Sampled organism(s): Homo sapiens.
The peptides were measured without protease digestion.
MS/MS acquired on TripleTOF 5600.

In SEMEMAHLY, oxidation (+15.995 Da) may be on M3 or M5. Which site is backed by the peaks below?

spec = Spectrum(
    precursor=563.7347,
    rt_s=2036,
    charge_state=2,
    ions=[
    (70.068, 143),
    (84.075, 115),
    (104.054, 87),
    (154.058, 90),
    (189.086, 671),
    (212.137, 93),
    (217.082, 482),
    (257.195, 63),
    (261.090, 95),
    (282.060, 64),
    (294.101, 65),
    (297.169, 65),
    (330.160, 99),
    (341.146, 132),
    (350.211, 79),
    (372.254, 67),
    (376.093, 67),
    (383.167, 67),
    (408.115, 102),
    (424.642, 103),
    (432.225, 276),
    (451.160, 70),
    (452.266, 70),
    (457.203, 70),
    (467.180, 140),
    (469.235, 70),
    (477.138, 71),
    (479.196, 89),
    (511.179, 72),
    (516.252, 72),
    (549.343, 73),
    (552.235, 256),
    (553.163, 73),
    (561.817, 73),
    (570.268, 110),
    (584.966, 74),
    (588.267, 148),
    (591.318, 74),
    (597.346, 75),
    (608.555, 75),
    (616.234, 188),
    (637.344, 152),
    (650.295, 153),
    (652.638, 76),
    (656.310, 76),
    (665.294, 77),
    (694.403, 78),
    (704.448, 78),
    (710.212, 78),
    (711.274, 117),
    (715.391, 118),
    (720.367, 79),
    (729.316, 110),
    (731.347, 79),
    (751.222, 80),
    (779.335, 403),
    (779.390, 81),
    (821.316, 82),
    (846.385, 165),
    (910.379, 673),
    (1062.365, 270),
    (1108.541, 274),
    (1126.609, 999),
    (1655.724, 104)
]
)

There is a fit between y(5) at 650.295 and y(6) at 779.335 and M5, and none between y(5) at 650.295 and y(6) at 779.335 and M3. The modification resides on M5; written in full, SEMEM[Oxidation]AHLY.

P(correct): 99%
What each peak is: 104.054 [imm(M)], 189.086 [a(2)], 217.082 [b(2)], 432.225 [y(3)], 650.295 [y(5)], 779.335 [y(6)], 846.385 [y(7)-CH4SO], 910.379 [y(7)]